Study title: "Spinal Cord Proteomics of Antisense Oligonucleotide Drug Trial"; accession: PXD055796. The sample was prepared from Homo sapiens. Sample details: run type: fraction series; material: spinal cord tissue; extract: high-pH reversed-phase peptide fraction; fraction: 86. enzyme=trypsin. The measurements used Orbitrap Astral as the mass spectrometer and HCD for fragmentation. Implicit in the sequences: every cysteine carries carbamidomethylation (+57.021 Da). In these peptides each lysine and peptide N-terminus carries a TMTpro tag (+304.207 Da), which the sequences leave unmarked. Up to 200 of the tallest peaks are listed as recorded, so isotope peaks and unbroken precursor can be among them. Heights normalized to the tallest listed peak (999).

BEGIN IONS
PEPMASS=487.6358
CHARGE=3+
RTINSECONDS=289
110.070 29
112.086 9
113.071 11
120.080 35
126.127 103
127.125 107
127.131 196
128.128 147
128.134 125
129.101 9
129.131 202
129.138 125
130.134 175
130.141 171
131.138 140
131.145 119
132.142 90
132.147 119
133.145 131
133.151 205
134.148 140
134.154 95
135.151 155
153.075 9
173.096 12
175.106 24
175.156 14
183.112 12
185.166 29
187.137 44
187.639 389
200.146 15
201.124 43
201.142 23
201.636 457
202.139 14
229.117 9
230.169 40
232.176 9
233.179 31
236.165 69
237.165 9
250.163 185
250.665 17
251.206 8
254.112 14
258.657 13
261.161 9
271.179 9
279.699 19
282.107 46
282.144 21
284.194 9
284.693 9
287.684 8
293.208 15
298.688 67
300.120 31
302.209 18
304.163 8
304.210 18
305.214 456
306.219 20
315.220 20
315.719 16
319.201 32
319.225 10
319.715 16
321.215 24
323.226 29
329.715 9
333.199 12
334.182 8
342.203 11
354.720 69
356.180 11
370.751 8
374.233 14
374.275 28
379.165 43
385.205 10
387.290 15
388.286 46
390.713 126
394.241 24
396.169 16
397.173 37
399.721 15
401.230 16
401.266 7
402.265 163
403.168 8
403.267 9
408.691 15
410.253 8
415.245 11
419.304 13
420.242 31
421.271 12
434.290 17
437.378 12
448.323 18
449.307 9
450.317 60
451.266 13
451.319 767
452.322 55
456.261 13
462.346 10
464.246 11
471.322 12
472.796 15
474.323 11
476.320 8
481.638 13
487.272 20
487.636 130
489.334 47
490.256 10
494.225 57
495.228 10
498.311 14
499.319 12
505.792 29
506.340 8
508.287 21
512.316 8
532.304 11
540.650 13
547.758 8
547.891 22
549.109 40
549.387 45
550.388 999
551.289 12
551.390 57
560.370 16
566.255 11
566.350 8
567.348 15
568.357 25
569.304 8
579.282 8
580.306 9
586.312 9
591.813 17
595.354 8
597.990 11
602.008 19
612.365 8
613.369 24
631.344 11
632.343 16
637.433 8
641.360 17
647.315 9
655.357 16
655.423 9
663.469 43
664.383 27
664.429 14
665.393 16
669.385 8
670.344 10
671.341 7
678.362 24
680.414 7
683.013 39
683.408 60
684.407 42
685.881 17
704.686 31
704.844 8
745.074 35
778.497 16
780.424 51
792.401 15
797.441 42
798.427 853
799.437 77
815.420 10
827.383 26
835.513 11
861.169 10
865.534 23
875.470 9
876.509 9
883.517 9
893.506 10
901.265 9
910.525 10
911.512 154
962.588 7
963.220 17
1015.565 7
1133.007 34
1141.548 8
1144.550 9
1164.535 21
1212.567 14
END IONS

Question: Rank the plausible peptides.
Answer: PPPSDIVK (prob. 0.99)

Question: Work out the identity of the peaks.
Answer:
y2: 550.39
b5: 798.43
y1: 451.32
tag ion: 305.21
tag reporter: 133.15
tag reporter: 129.13
tag reporter: 127.13
tag reporter: 130.13
tag reporter: 130.14
b1: 402.27
tag reporter: 135.15
b6: 911.51
tag reporter: 128.13
tag reporter: 134.15
tag reporter: 131.14
tag reporter: 133.15
p^3: 487.64
tag reporter: 128.13
tag reporter: 129.14
tag reporter: 131.15
tag reporter: 132.15
tag reporter: 127.13
tag reporter: 126.13
tag reporter: 134.15
tag reporter: 132.14
b5 iso1: 799.44
b4: 683.41
y2 iso1: 551.39
y1 iso1: 452.32
b5-H2O: 780.42
PSD-H2O internal: 282.11
y3: 663.47
DI-CO internal: 201.12
b4 iso1: 684.41
PPSD internal: 397.17
PSD internal: 300.12
a1: 374.28
y5: 865.53
PPS internal: 282.14
tag ion iso1: 306.22
y1-NH3: 434.29
y4: 778.50
y6-H2O^2: 472.80
p-H2O^3: 481.64
a2: 471.32
b6-H2O: 893.51
DI internal: 229.12
b1 iso1: 403.27
a6: 883.52
y6: 962.59

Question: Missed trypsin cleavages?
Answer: Count: 0.

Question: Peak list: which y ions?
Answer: y1, y2, y3, y4, y5 and y6.

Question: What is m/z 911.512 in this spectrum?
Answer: mz=911.512; ion=b6; description=the first 6 residues (PPPSDI), charge 1+